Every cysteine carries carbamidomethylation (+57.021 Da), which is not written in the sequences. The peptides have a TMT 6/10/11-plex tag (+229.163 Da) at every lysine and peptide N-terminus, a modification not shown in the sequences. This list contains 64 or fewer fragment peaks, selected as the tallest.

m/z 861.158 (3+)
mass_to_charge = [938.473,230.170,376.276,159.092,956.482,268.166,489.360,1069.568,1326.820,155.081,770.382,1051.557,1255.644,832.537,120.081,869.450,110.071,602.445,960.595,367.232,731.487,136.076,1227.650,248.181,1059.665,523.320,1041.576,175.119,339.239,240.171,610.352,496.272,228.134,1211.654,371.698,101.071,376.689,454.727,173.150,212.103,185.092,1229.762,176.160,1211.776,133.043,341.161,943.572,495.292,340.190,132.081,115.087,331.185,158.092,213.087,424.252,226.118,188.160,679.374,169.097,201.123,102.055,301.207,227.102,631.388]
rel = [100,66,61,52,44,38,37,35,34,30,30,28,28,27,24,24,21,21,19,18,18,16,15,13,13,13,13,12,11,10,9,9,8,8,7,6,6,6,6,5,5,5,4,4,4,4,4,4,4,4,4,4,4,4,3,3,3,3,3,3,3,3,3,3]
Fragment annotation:
* 376.276 = y1+
* 489.360 = y2+
* 602.445 = y3+
* 731.487 = y4+
* 832.537 = y5+
* 960.595 = y6+
* 1059.665 = y7+
* 1229.762 = y9+
* 1326.820 = y10+
* 367.232 = b1+
* 424.252 = b2+
* 523.320 = b3+
* 610.352 = b4+
* 770.382 = b5+
* 869.450 = b6+
* 956.482 = b7+
* 1069.568 = b8+
* 1255.644 = b9+
* 943.572 = y6-NH3+
* 376.689 = b5-H2O++
* 938.473 = b7-H2O+
* 1051.557 = b8-H2O+
* 339.239 = a1+
* 1041.576 = a8+
* 1227.650 = a9+
* 155.081 = int PG
* 201.123 = int SL
* 228.134 = int VQ
* 268.166 = int PGI
* 341.161 = int WPG
* 495.292 = int PGIVQ
* 101.071 = immonium Q
* 102.055 = immonium E
* 110.071 = immonium H
* 133.043 = immonium C(cam)
* 159.092 = immonium W
* 230.170 = whole tag
Candidate peptides: {"HGVSCVSLWPGIVQTELLK": 0.99}
Share of listed intensity explained: 83%
Bond coverage: 17 of 18
Protein match: Dehydrogenase/reductase SDR family member 1 (DHRS1, Q96LJ7)
Position in protein: 184-202
Taxon: Homo sapiens
Order not fixed by the main ion series: G11-I12

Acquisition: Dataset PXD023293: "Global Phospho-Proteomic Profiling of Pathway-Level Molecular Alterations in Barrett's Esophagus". organism=Homo sapiens. Experimental condition: material: esophageal biopsy; multiplexed: Barrett's esophagus, paired adjacent normal and non-Barrett's control biopsies. Proteins were digested with trypsin. Data acquired on Q Exactive HF-X. Charge deconvolution was applied to those fragments whose charge was readable.